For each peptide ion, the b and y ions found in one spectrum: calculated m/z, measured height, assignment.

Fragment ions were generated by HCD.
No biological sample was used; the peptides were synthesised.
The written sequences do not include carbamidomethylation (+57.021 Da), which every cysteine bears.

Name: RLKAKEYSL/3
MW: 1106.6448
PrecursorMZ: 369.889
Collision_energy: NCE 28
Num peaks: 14
132.102 480 y1
219.134 130 y2
235.166 20 b4++
270.192 70 b2
299.213 100 b5++
363.735 100 b6++
398.287 70 b3
445.266 260 b7++
469.325 70 b4
488.782 999 b8++
597.419 70 b5
639.335 30 y5
710.372 30 y6
726.462 70 b6

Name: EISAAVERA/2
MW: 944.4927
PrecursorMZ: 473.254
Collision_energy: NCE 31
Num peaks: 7
243.134 70 b2
246.156 70 y2
375.199 150 y3
474.267 380 y4
545.304 559 y5
616.341 210 y6
703.373 999 y7

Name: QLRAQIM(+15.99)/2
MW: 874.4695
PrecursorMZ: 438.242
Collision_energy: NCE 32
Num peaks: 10
166.053 999 y1
242.150 20 b2
279.137 220 y2
299.177 70 b5++
355.719 10 b6++
469.288 220 b4
597.347 589 b5
634.334 140 y5
710.431 230 b6
747.418 60 y6

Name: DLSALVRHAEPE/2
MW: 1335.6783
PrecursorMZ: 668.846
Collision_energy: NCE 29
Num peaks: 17
229.118 210 b2
245.113 999 y2
316.150 90 b3
387.187 50 b4
482.272 90 b9++
546.793 330 b10++
554.791 90 y10++
595.320 50 b11++
738.353 130 y6
755.441 60 b7
837.421 160 y7
892.500 70 b8
950.505 90 y8
963.537 150 b9
1021.543 90 y9
1092.580 779 b10
1108.575 110 y10

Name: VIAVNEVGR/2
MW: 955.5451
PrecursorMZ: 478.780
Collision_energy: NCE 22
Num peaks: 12
213.160 430 b2
232.140 30 y2
284.197 160 b3
331.209 30 y3
372.704 50 y7++
383.265 50 b4
429.246 70 y8++
460.251 30 y4
574.294 230 y5
673.363 160 y6
744.400 999 y7
857.484 40 y8

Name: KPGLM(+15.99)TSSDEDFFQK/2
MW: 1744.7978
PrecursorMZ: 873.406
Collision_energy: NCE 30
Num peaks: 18
147.113 545 y1
226.155 182 b2
275.171 363 y2
396.261 182 b4
422.240 272 y3
569.308 545 y4
589.256 272 b11++
662.790 91 b12++
809.359 999 y14++
813.378 182 y6
933.435 182 b9
1102.469 182 y9
1177.504 545 b11
1203.516 182 y10
1324.573 454 b12
1471.641 182 b13
1520.657 91 y13
1599.700 182 b14

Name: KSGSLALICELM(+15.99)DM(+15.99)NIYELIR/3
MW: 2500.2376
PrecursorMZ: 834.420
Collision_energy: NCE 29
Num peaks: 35
175.119 360 y1
216.134 30 b2
288.203 220 y2
360.188 20 b4
385.742 40 b8++
401.287 270 y3
465.758 30 b9++
473.272 120 b5
530.330 270 y4
544.309 220 b6
591.795 20 y9++
657.393 509 b7
665.312 70 y10++
693.393 999 y5
717.852 30 b13++
721.855 80 y11++
770.477 619 b8
806.477 240 y6
848.391 50 b15++
866.391 60 y13++
904.933 80 b16++
920.520 330 y7
922.933 30 y14++
930.508 150 b9
1059.550 340 b10
1067.555 120 y8
1071.536 30 y17++
1172.634 150 b11
1182.582 370 y9
1319.670 60 b12
1329.618 180 y10
1434.697 30 b13
1442.702 40 y11
1571.744 30 y12
1731.775 20 y13

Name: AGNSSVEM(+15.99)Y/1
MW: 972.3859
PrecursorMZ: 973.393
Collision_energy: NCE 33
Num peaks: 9
182.081 300 y1
243.109 430 b3
329.117 999 y2
330.141 490 b4
417.173 180 b5
458.159 539 y3
516.241 210 b6
557.228 210 y4
645.284 350 b7

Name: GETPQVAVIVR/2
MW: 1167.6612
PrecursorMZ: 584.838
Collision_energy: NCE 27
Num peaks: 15
175.119 30 y1
187.071 130 b2
274.187 20 y2
288.119 80 b3
387.271 60 y3
392.756 10 y7++
441.282 999 y8++
486.340 60 y4
491.806 250 y9++
557.377 190 y5
612.299 20 b6
656.445 160 y6
784.504 80 y7
881.557 280 y8
982.604 20 y9

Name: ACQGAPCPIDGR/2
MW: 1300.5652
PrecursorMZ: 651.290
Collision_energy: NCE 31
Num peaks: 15
175.119 30 y1
232.075 140 b2
232.140 170 y2
347.167 50 y3
360.134 50 b3
407.697 80 y7++
417.155 90 b4
488.192 90 b5
535.756 20 y10++
557.304 170 y5
717.335 50 y6
814.388 999 y7
885.425 70 y8
942.446 300 y9
1070.505 150 y10

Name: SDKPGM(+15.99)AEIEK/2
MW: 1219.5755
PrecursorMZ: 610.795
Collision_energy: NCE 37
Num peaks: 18
147.113 411 y1
203.066 78 b2
276.155 274 y2
331.161 59 b3
352.158 39 b7++
389.239 235 y3
428.214 59 b4
445.718 215 y8++
509.766 176 y9++
518.282 78 y4
589.319 176 y5
632.271 39 b6
703.308 39 b7
736.355 39 y6
793.376 215 y7
832.351 137 b8
890.429 999 y8
945.435 59 b9